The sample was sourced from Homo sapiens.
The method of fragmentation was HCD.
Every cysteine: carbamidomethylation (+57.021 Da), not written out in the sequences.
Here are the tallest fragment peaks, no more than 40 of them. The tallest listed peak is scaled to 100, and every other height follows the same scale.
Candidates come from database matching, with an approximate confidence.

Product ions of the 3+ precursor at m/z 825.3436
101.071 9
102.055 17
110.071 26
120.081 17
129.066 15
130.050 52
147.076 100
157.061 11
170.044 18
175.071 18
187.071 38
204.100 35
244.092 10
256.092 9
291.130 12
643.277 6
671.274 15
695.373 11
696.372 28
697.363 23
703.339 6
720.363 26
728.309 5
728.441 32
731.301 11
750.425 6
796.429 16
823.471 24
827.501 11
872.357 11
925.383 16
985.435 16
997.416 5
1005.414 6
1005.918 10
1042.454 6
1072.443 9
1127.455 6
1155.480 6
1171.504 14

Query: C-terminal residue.
Q = glutamine.

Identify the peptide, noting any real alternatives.
SSSSGQHGSGLGESSGFGHHESSSGQ
How sure: very high

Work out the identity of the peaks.
147.076 is y1; 130.050 is y1-NH3; 187.071 is y2-NH3; 204.100 is y2; 110.071 is immonium H; 175.071 is b2; 120.081 is immonium F; 102.055 is immonium E; 985.435 is b11; 925.383 is y9; 129.066 is y1-H2O; 671.274 is b7; 1171.504 is b13; 291.130 is y3; 157.061 is b2-H2O; 872.357 is b10; 731.301 is y7; 1005.918 is b21^2+ isotope; 244.092 is b3-H2O; 1072.443 is y10; 101.071 is immonium Q; 1127.455 is b24-NH3^2+; 1005.414 is b21^2+; 1155.480 is b25-H2O^2+; 1042.454 is b12; 643.277 is a7; 728.309 is b8